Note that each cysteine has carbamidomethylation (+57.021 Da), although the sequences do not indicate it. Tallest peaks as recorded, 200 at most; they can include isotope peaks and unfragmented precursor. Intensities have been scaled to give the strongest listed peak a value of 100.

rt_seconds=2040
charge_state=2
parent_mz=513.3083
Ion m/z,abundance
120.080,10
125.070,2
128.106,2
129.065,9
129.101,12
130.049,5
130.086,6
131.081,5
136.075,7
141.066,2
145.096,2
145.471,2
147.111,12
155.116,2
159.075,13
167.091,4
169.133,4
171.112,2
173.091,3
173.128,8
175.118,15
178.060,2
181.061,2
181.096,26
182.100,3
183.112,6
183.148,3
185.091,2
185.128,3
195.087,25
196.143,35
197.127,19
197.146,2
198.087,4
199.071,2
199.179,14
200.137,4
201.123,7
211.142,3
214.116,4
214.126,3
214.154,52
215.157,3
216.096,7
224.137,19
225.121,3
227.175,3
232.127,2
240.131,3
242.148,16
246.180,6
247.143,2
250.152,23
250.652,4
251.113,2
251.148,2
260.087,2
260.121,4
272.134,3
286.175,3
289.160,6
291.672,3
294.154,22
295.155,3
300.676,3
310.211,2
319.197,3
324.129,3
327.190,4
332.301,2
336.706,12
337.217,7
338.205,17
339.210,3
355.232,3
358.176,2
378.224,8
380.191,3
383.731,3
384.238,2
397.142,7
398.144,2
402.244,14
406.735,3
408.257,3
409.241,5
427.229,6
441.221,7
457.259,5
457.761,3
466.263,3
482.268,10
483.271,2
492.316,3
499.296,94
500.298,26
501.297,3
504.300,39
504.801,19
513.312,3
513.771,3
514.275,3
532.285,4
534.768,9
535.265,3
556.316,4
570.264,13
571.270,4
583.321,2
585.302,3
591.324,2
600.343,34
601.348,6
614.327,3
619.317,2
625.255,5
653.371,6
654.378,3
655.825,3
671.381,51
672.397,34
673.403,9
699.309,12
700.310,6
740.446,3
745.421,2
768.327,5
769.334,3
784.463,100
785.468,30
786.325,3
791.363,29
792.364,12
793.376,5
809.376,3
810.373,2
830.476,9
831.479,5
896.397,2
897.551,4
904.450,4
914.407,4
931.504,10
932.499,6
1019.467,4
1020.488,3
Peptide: QILATPNLR
Reliability: 95%
Mods: none | Formula: C45H80N14O13 | Calculated monoisotopic mass: 1024.6029 Da | Precursor mass error: -0.9 ppm | Protein match: Nuclear pore complex protein Nup85 (npp-2, Q22078) | Position in protein: 44-52 | Taxon: Caenorhabditis elegans | Precursor neutral mass: 1024.602 Da
Fragment assignments: 175.118 [y1], 402.244 [y3], 499.296 [y4], 250.152 [y4^2], 600.343 [y5], 300.676 [y5^2], 671.381 [y6], 784.463 [y7], 897.551 [y8], 242.148 [b2], 355.232 [b3], 482.268 [y4-NH3], 583.321 [y5-NH3], 291.672 [y5-H2O^2], 653.371 [y6-H2O], 327.190 [y6-H2O^2], 383.731 [y7-H2O^2], 224.137 [b2-H2O], 225.121 [b2-NH3], 338.205 [b3-NH3], 408.257 [b4-H2O], 409.241 [b4-NH3], 214.154 [a2], 504.300 [precursor-H2O^2], 145.096 [internal AT-CO], 173.091 [internal AT], 185.128 [internal LA], 199.179 [internal IL-CO], 227.175 [internal IL], 286.175 [internal LAT], 215.157 [a2 iso1], 250.652 [y4^2 iso1], 339.210 [b3-NH3 iso1], 483.271 [y4-NH3 iso1], 500.298 [y4 iso1], 504.801 [precursor-H2O^2 iso1], 601.348 [y5 iso1], 654.378 [y6-H2O iso1], 785.468 [y7 iso1]

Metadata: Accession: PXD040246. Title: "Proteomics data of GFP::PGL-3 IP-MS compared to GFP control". In terms of species, the sample is from Caenorhabditis elegans. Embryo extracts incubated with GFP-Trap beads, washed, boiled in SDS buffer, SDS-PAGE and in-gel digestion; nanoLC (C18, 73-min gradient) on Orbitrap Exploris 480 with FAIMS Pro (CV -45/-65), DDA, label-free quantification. Sample conditions: material: embryos; treatment: heat stress (26 °C); extract: GFP-Trap immunoprecipitation. The digestion used trypsin. Spectra were acquired by HCD fragmentation; the instrument was Orbitrap Exploris 480.